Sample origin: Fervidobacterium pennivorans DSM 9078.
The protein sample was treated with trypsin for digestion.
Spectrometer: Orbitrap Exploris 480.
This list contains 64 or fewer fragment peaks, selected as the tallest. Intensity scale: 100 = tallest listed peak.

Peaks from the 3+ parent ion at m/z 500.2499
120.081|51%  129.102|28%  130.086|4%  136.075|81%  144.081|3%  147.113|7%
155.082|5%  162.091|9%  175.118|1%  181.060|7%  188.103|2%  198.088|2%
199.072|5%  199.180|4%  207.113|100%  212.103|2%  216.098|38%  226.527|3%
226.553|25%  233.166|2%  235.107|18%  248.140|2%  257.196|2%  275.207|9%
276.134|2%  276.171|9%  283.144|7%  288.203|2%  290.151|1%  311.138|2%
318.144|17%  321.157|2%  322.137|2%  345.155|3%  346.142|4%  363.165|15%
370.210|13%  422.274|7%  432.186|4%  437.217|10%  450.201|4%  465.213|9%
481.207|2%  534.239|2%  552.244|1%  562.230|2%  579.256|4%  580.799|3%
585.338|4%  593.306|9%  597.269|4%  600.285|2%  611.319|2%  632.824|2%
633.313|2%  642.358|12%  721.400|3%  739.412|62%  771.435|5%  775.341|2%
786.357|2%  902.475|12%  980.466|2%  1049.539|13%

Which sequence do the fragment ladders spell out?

The neutral mass of the precursor (m/z 500.2499, 3+) is 1497.728 Da.

y series | from C-terminus | start H2O + H+ (19.018):
y1 147.113: +128.095 = K
y2 275.207: +128.094 = K
y3 422.274: +147.067 = F
y4 585.338: +163.064 = Y
y5 642.358: +57.020 = G
y6 739.412: +97.054 = P
y7 902.475: +163.063 = Y
y8 1049.539: +147.064 = F
The whole peptide (MH+) lies 449.20 above the last y ion, matching unidentified residues

b ladder, read from the N-terminal end, beginning with a proton (1.007):
b2 235.107: +234.100 = possibly A + Y, or F + S, or H + P (order not shown)
b3 322.137: +87.030 = S
b4 450.201: +128.064 = Q
b5 597.269: +147.068 = F

Result: [gap 234.100]SQFYPGYFKK, incomplete where a mass is shown.

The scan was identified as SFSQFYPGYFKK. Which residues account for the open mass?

Gap 234.100 -> SF (234.100)
Peptide mass: 1497.729 Da (calculated).

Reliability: 99%
Fragment matches:
  120.081 immonium F
  129.102 y1-H2O
  130.086 y1-NH3
  136.075 immonium Y
  147.113 y1
  155.082 internal-PG
  188.103 internal-SQ-CO
  198.088 internal-SQ-H2O
  207.113 a2
  216.098 internal-SQ
  235.107 b2
  248.140 internal-QF-CO
  257.196 y2-H2O
  275.207 y2
  276.134 internal-QF
  276.171 internal-FK
  283.144 internal-FY-CO
  311.138 internal-FY
  318.144 internal-YPG
  322.137 b3
  345.155 internal-FSQ-H2O
  363.165 internal-FSQ
  370.210 y6 2+
  422.274 y3
  432.186 b4-H2O
  450.201 b4
  465.213 internal-FYPG
  481.207 internal-YPGY
  579.256 b5-H2O
  580.799 y9-NH3 2+
  585.338 y4
  593.306 internal-PGYFK
  597.269 b5
  632.824 y10 2+
  642.358 y5
  739.412 y6
  902.475 y7
  1049.539 y8